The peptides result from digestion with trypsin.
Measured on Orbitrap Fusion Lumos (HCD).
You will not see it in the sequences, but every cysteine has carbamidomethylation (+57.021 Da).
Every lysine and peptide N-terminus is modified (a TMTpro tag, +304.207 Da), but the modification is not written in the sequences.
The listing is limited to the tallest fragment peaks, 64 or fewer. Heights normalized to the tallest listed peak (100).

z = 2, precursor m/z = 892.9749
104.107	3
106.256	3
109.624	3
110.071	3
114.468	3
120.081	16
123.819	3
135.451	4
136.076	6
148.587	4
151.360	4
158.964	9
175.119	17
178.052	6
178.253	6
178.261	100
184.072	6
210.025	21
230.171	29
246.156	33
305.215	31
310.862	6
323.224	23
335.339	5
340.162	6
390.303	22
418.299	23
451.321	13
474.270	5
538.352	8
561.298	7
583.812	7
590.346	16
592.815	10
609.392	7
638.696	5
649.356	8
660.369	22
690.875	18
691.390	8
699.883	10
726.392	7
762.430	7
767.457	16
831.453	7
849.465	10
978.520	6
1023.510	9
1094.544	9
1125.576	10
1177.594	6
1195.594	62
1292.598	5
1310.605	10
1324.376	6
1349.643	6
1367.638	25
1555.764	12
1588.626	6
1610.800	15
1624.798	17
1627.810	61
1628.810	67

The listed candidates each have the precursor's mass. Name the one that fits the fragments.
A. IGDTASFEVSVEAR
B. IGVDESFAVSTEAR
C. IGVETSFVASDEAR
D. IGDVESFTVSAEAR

The answer is A, IGDTASFEVSVEAR. Tally of matched b and y ions: 17 for A, 6 for B, 6 for C and 8 for D.

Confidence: 0.99
Peak assignments:
- immonium F, 120.081
- y(1), 175.119
- y(2), 246.156
- whole tag, 305.215
- a(1), 390.303
- b(1), 418.299
- y(4), 474.270
- y(5), 561.298
- b(3), 590.346
- y(6), 660.369
- b(4), 691.390
- b(5), 762.430
- b(6)-H2O, 831.453
- b(6), 849.465
- b(7)-H2O, 978.520
- y(9), 1023.510
- y(10), 1094.544
- b(8), 1125.576
- y(11)-H2O, 1177.594
- y(11), 1195.594
- y(12)-H2O, 1292.598
- y(12), 1310.605
- y(13)-H2O, 1349.643
- y(13), 1367.638
- b(13), 1610.800